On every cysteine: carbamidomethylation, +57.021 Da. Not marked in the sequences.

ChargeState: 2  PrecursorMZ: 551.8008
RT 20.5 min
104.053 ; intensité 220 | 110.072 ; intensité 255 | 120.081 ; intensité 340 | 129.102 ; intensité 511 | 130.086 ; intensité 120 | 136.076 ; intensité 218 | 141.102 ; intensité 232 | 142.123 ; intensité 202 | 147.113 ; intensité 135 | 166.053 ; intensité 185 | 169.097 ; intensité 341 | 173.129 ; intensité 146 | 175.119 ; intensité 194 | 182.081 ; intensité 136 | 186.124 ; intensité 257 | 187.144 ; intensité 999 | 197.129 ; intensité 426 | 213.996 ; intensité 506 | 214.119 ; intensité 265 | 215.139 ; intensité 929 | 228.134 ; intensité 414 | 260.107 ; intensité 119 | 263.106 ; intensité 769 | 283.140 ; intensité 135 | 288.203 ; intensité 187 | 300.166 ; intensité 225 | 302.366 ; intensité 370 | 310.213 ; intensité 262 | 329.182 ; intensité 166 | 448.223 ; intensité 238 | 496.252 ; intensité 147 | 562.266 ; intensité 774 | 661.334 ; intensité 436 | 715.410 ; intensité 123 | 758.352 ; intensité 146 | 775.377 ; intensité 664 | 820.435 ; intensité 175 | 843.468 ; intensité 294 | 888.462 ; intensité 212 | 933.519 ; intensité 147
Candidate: ITINVNGKPM(+15.99)
Est. probability: 99%
Mods: oxidation on M10
Chemical formula: C47H83N13O15S
Calculated mass: 1101.5852 Da
Mass error: +1.6 ppm
Share of listed intensity explained: 60%
Bonds covered: 7 of 9
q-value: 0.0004
Termini: one end was not made by the enzyme
Identified fragments:
- 166.053: y1
- 263.106: y2
- 448.223: y4
- 562.266: y5
- 661.334: y6
- 775.377: y7
- 888.462: y8
- 215.139: b2
- 758.352: y7-NH3
- 197.129: b2-H2O
- 310.213: b3-H2O
- 187.144: a2
- 186.124: int GK
- 214.119: int NV
- 228.134: int IN
- 300.166: int NGK
- 329.182: int TIN
- 104.053: imm(M)

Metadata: The sample under study is from Legionella pneumophila. Digestion was done with trypsin. Setup: Q Exactive, HCD.